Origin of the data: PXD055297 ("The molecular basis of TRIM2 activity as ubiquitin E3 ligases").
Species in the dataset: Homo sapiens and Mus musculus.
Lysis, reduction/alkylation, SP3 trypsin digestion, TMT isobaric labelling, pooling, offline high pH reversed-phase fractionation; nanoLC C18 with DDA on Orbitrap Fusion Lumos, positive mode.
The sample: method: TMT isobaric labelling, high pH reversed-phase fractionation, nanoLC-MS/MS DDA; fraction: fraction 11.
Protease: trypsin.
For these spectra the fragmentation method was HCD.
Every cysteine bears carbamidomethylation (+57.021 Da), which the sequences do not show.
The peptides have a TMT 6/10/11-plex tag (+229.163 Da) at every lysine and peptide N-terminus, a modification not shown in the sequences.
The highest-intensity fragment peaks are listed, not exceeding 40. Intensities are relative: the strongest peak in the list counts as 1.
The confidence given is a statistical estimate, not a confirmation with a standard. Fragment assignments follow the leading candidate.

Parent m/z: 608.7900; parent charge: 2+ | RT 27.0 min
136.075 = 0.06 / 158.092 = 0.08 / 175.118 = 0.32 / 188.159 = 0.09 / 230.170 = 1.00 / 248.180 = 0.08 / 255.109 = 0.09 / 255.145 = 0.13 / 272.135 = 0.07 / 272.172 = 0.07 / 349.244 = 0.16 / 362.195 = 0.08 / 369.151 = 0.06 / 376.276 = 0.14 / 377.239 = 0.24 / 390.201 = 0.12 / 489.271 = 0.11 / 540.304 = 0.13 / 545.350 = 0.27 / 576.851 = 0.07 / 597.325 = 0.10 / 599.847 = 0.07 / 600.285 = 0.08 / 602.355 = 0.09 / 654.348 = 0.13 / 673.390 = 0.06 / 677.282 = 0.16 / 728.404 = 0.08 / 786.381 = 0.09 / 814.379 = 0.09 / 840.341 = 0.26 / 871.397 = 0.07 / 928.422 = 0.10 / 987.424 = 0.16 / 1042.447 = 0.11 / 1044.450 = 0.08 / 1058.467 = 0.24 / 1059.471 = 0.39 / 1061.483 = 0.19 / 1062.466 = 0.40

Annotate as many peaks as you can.
175.118,y1 +R
677.282,y7
840.341,y8 +Y
377.239,b1 +F
540.304,b2 +Y
597.325,b3 +G
654.348,b4 +G
814.379,b5 +C
871.397,b6 +G
928.422,b7 +G
158.092,y1-17
272.135,y2-17
349.244,a1
786.381,a5
600.285,precursor-17(2+)
136.075,imm. Y
230.170,intact tag

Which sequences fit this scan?
#1 FYGGCGGNR (confident)

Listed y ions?
y1, y7 and y8.

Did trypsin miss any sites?
Zero missed sites.